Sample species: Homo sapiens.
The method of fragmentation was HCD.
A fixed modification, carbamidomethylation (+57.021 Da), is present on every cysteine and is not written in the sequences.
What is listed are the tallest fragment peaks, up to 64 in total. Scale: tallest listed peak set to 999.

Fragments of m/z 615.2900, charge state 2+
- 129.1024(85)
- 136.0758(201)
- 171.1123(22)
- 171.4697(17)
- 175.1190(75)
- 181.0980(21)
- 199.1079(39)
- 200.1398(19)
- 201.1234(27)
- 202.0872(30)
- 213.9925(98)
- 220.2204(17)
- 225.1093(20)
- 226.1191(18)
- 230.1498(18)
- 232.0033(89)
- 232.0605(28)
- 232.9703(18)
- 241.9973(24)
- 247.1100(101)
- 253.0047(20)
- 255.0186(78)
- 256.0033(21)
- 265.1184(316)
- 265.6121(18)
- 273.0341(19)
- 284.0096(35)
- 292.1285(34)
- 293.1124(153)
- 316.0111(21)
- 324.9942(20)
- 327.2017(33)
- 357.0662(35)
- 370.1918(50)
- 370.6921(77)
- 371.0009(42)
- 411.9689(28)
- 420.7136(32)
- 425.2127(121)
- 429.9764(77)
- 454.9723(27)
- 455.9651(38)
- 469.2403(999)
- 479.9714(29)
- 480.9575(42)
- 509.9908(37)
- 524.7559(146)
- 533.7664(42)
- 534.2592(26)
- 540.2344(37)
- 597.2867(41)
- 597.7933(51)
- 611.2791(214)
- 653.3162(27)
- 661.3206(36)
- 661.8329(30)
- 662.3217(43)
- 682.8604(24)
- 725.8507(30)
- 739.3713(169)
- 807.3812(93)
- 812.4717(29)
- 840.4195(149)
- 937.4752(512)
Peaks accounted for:
y8++ 469.2403
y8 937.4752
a2 265.1184
y5 611.2791
Imm-Y 136.0758
y6 739.3713
b2 293.1124
y7 840.4195
y9-H2O++ 524.7559
y3 425.2127
y1 175.1190
y6++ 370.1918
y9++ 533.7664
int(PT) 199.1079
y4 540.2344
int(PTK) 327.2017
y7++ 420.7136
int(PT-CO) 171.1123
int(PT-H2O) 181.0980
int(KA) 200.1398
int(TK) 230.1498
Peptide: YEPTKADSYR
Estimated confidence: 90%
Modified residues: none; Calculated mass: 1228.5724 Da; Precursor mass error: -5.7 ppm; Backbone bonds with an ion: 8 of 9